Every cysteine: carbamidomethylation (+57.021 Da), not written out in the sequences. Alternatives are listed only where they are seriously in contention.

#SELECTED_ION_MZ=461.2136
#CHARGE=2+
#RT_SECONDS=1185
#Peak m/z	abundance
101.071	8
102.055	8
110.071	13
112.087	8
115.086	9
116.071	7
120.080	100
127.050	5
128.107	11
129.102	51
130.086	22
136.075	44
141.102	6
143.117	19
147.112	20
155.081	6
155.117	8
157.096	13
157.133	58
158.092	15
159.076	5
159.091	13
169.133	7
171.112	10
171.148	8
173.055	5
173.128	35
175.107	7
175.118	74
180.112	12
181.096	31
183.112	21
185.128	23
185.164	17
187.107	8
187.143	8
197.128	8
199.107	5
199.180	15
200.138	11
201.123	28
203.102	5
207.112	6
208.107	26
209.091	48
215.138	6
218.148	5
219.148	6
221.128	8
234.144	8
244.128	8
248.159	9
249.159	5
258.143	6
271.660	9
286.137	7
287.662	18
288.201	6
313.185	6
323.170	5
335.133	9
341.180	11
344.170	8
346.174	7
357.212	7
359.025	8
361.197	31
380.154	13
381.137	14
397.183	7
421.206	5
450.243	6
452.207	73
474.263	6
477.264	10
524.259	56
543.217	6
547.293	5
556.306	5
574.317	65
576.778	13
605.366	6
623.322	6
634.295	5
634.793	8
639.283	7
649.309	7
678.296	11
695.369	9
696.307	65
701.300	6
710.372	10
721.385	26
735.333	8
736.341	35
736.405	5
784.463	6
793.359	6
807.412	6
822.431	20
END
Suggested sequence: QPGDYWR (prob. 99%)
PTMs: none
Formula: C42H56N12O12
Explained intensity: 33%
Backbone bonds with an ion: 6 of 6
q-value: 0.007
Order taken from the database: none
Peak assignments: y1 at 175.118, p-H2O++ at 452.207, y5 at 696.307, y3 at 524.259, b2-NH3 at 209.091, imm(Y) at 136.075, y2 at 361.197, b2-H2O at 208.107, y1-NH3 at 158.092, b4-NH3 at 381.137, imm(W) at 159.091, b4-H2O at 380.154, y5-H2O at 678.296, y2-NH3 at 344.170, imm(R-NH3) at 112.087, a1 at 101.071, y4 at 639.283, y6++ at 397.183, y6 at 793.359, b5-H2O at 543.217

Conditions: Sample details: organism: Homo sapiens; material: ancient dental calculus; protein fraction: insoluble (GuHCl). Proteolysis was carried out with trypsin.